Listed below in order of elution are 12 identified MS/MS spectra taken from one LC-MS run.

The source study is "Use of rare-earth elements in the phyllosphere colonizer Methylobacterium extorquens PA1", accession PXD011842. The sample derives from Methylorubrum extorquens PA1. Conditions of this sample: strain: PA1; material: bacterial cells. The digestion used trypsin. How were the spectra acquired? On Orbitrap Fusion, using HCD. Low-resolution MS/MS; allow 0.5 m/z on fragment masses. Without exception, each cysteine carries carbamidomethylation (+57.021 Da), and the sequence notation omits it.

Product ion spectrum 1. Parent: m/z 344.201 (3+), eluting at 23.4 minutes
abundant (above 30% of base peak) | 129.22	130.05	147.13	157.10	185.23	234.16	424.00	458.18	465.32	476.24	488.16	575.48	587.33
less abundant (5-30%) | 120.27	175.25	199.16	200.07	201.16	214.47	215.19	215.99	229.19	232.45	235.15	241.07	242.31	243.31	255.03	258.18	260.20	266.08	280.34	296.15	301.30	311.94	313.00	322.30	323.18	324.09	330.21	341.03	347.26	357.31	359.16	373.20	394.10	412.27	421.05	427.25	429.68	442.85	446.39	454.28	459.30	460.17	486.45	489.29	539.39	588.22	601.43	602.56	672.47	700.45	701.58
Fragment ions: y1 +R at 175.25, y9^2+ at 465.32, b2 +TI at 215.19, b6 at 601.43, b6^2+ at 301.30, b7 +A at 672.47, y1-H2O at 157.10, y2-NH3 at 229.19, y4-H2O at 412.27, y3 or y7^2+ at 359.16, b6 isotope at 602.56
Candidate: TIVESAAIAR
Match confidence: fairly high, 90%

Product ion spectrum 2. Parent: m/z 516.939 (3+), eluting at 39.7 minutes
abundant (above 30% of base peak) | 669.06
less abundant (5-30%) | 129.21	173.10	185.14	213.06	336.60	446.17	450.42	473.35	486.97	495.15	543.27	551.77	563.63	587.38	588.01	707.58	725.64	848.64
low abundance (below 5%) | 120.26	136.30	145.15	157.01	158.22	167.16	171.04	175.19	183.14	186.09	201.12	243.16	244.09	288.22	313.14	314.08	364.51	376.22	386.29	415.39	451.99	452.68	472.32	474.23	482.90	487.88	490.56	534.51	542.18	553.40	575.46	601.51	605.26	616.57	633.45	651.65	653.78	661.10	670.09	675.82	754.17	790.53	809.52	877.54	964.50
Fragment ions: y1 +R at 175.19, y2 +L at 288.22, y9^2+ at 551.77, y10^2+ +A at 587.38, y11^2+ +Y at 669.06, y12^2+ +I at 725.64, b2 +VI at 213.06, b3 +Y at 376.22, b6 +AEG at 633.45, a2 at 185.14
Candidate: VIYAEGEDERVLR
Match confidence: high, 99%

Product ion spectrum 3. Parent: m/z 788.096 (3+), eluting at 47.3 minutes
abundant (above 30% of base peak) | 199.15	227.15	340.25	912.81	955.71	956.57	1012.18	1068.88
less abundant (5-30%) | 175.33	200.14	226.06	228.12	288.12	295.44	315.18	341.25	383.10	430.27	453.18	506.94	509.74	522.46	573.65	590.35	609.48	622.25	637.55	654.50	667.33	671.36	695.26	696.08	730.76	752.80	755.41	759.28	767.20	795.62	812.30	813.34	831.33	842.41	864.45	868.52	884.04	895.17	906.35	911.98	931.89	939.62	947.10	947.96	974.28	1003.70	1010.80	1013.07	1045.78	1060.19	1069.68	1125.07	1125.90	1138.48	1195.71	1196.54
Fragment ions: y9 at 939.62, y11 +QA at 1138.48, y12 +G at 1195.71, y16^2+ at 812.30, y17^2+ +I at 868.52, y18^2+ +S at 911.98, y19^2+ +S at 955.71, y19^3+ at 637.55, y20^2+ +I at 1012.18, y21^2+ +I at 1068.88, y22^2+ +I at 1125.07, b2 +II at 227.15, b3 +I at 340.25, b18^2+ at 912.81, y8-H2O at 864.45, b6-H2O at 609.48, a2 at 199.15, y12 isotope at 1196.54
Candidate: IIIISSINGQKGQAGQTNYSAAK
Match confidence: high, 99%

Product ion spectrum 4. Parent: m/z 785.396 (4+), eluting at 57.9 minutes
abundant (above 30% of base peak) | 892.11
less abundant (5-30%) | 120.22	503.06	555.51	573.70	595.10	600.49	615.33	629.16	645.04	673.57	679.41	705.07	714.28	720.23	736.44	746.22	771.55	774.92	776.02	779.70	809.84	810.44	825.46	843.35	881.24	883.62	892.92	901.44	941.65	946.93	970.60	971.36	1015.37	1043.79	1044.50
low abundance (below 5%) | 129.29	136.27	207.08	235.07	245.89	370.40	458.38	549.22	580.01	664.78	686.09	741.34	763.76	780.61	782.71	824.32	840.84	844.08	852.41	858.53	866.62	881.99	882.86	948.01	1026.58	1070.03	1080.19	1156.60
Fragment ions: y15^2+ at 843.35, y16^2+ +P at 892.11, y16^3+ at 595.10, y17^2+ +V at 941.65, y19^2+ +GF at 1043.79, y21^2+ +PE at 1156.60, y21^3+ at 771.55, b3 +QKI at 370.40, b15^2+ at 776.02, b8-NH3 at 810.44, imm(F) at 120.22
Candidate: QKIPVGGFPEGFVPPTRQEAQDNAAEEAR
Match confidence: fairly high, 90%

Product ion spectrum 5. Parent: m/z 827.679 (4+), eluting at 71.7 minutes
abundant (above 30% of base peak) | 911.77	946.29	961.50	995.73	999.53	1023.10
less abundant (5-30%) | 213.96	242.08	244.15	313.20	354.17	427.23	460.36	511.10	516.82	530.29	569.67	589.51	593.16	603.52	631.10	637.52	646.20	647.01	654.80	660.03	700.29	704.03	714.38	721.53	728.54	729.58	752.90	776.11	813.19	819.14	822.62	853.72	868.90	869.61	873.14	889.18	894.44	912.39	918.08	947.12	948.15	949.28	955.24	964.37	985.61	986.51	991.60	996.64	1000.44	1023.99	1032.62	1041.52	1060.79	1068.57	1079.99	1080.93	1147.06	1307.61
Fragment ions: y4 at 460.36, y9 at 985.61, y12 +HGK at 1307.61, y16^2+ at 853.72, y17^2+ +A at 889.18, y17^3+ at 593.16, y19^2+ +GG at 946.29, y19^3+ at 631.10, y20^2+ +V at 995.73, y26^3+ at 911.77, y28^3+ +DF at 999.53, y29^3+ +A at 1023.10, b3 +AGL at 242.08, b4 +A at 313.20, b11^2+ at 603.52, b12^2+ +L at 660.03, b18^2+ at 894.44, a3 at 213.96, y25^3+ or b26^3+ at 868.90, y9 isotope at 986.51
Candidate: AGLADFETERDLVGGAAIDVHGKPLADETLAR
Match confidence: high, 99%

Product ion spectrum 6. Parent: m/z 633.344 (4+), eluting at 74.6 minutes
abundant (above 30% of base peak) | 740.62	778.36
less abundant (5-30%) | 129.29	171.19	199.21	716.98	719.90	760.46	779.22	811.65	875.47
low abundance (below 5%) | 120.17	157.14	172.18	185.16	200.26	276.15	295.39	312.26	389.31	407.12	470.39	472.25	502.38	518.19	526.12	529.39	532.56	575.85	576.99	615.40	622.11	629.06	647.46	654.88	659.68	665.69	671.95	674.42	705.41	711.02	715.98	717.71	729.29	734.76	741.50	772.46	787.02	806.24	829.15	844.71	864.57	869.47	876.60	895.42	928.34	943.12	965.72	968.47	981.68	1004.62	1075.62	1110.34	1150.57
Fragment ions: y2 +TR at 276.15, y5 +EEL at 647.46, y6 +L at 760.46, y7 +D at 875.47, y8^2+ +K at 502.38, y9 +F at 1150.57, y9^2+ at 575.85, y19^3+ at 716.98, y20^2+ +A at 1110.34, y20^3+ at 740.62, y21^3+ +I at 778.36, b2 +VV at 199.21, b3 +I at 312.26, b11-H2O at 1075.62, a2 at 171.19, y7 isotope at 876.60
Candidate: VVIAGEVRGPDSVTFKDLEELTR
Match confidence: high, 99%

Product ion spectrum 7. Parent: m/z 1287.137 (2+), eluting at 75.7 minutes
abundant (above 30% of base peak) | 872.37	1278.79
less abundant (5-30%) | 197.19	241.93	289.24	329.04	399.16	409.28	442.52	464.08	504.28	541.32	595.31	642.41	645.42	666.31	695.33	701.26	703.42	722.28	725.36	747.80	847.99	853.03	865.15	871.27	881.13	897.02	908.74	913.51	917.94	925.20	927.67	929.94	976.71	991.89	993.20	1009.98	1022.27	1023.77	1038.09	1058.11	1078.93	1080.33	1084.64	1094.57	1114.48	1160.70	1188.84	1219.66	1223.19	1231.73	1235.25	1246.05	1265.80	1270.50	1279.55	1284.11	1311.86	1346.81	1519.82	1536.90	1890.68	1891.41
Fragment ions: y3 +FSR at 409.28, y6 +AEI at 722.28, y10 at 1094.57, y11 +H at 1231.73, y12 +D at 1346.81, y18 at 1890.68, y23^2+ at 1223.19, b2 +QL at 241.93, b15 at 1536.90, b17^2+ +AP at 853.03, y4-H2O at 504.28, b6-NH3 at 666.31, b15-NH3 at 1519.82
Candidate: QLAEQIPSTTSADHGAPFAEIFSR
Match confidence: high, 99%

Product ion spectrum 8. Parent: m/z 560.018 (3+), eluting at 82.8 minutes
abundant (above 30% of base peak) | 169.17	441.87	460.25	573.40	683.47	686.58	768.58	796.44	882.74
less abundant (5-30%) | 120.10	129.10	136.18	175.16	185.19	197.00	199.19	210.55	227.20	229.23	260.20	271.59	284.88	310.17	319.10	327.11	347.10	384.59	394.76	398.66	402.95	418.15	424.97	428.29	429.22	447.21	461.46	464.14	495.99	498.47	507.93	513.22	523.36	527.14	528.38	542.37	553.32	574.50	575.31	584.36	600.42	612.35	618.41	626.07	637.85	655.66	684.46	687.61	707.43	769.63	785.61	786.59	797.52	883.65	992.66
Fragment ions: y1 +R at 175.16, y3 +TA at 347.10, y4 +L at 460.25, y5 +I at 573.40, y6 +L at 686.58, y7 +V at 785.61, y8 +P at 882.74, y8^2+ at 441.87, y9^2+ +L at 498.47, b3 +LRG at 327.11, b5 +AD at 513.22, b6 +V at 612.35, b7 +A at 683.47, b8 +L at 796.44, b8^2+ at 398.66, b9^2+ +P at 447.21, b10 +V at 992.66, b11^2+ +L at 553.32, y2-NH3 at 229.23, b3-NH3 at 310.17, a6 at 584.36, y5 isotope at 574.50, b7 isotope at 684.46, y6 isotope at 687.61, b8 isotope at 797.52, y8 isotope at 883.65
Candidate: LRGADVALPVLILTAR
Match confidence: high, 99%

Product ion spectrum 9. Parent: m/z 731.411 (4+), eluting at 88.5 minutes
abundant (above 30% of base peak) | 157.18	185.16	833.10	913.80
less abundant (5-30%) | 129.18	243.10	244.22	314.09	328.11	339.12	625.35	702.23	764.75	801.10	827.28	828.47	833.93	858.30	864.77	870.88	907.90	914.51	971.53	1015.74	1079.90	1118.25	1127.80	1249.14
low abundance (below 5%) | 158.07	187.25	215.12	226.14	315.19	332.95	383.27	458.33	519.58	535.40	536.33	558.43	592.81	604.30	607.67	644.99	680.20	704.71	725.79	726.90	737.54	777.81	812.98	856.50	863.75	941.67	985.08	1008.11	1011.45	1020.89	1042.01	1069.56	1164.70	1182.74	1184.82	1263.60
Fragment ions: y2 +PK at 244.22, y4 +TL at 458.33, y9 at 941.67, y11 +DK at 1184.82, y16^2+ at 858.30, y19^2+ +AED at 1015.74, y20^2+ +K at 1079.90, y22^2+ +GI at 1164.70, y24^3+ +PA at 833.10, y25^3+ +L at 870.88, y26^3+ +E at 913.80, b2 +AL at 185.16, b3 +E at 314.09, y1-H2O at 129.18, y2-H2O at 226.14, a2 at 157.18, y26-H2O^3+ or y26-NH3^3+ at 907.90
Candidate: ALELPAGIKAEDIQASMDKGILTVTLPK
Match confidence: high, 99%

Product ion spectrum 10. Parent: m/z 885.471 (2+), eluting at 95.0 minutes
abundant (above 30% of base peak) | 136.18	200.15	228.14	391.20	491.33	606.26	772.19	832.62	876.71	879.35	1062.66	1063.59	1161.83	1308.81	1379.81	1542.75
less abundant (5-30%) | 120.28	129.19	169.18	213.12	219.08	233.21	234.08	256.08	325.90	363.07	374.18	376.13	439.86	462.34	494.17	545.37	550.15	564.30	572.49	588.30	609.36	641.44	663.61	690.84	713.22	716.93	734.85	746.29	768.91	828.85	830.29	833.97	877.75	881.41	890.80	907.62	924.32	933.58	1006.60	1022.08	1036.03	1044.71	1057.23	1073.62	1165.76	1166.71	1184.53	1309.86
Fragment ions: y4 at 491.33, y5 +D at 606.26, y7 +LI at 832.62, y8 +T at 933.58, y9 +E at 1062.66, y10 +V at 1161.83, y11 +F at 1308.81, y12 +A at 1379.81, y13 +Y at 1542.75, y13^2+ at 772.19, b2 +NL at 228.14, b3 +Y at 391.20, b4 +A at 462.34, b5 +F at 609.36, b13^2+ at 768.91, y1-H2O at 129.19, y5-H2O at 588.30, b3-NH3 at 374.18, a2 at 200.15, y3 or a3 at 363.07, parent-H2O^2+ at 876.71, imm(F) at 120.28, imm(Y) at 136.18, y9 isotope at 1063.59, y11 isotope at 1309.86
Candidate: NLYAFVETLIDKESK
Match confidence: high, 99%

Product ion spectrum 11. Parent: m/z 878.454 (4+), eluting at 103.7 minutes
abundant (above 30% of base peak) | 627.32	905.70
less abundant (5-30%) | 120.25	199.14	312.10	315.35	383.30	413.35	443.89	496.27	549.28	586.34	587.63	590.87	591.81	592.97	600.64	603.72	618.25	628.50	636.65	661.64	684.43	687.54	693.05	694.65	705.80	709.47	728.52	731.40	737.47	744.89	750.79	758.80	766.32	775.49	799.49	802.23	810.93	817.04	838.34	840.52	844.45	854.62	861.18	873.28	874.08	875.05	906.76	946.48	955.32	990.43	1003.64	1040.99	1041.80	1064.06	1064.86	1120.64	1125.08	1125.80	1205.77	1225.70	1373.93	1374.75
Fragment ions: y6 at 694.65, y8 +HD at 946.48, y9 +G at 1003.64, y17^2+ at 905.70, y18^2+ +V at 955.32, y19^2+ +A at 990.43, y20^2+ +F at 1064.06, y21^2+ +L at 1120.64, b7 at 731.40, b13^2+ at 636.65, b14^2+ +L at 693.05, b15^2+ +F at 766.32, b16^2+ +A at 802.23, b2-H2O at 199.14, b13-H2O^2+ at 627.32, imm(F) at 120.25
Candidate: DTASAERSPLATALFAVPGVSGVYFGHDFISVTK
Match confidence: fairly high, 90%

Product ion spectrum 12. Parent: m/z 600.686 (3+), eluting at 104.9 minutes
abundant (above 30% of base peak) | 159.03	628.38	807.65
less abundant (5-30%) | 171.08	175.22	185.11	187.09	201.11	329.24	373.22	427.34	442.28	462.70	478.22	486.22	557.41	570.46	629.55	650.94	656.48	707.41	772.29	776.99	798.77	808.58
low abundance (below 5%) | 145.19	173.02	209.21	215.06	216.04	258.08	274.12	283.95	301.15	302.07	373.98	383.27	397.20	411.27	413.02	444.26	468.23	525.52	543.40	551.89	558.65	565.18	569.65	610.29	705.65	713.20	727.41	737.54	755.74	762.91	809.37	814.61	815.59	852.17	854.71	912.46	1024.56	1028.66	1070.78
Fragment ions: y1 +R at 175.22, y3 +LR at 444.26, y4 +L at 557.41, y11^2+ at 650.94, y12^2+ +L at 707.41, y13^2+ +E at 772.29, y14^2+ +A at 807.65, b2 +SV at 187.09, b3 +A at 258.08, y3-NH3 at 427.34, a2 at 159.03
Candidate: SVAELTIGEIVMLLRR
Match confidence: high, 99%